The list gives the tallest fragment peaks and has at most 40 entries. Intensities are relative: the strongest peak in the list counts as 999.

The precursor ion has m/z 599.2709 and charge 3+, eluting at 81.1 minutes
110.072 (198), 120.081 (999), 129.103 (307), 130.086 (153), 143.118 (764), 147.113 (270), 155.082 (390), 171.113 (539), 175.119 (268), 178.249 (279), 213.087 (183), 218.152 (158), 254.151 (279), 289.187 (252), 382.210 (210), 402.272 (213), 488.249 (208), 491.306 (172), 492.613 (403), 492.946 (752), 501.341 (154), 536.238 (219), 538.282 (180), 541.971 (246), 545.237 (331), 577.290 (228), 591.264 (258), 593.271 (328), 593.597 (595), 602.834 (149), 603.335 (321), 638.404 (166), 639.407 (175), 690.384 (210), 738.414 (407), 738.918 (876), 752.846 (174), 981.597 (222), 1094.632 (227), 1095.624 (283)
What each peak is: no assignments
Top candidate: none found

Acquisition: The sample originates from Moorella thermoacetica ATCC 39073. Sample conditions: strain: ATCC 39073. The protease used was trypsin. Acquisition details: instrument Orbitrap Fusion Lumos, fragmentation HCD.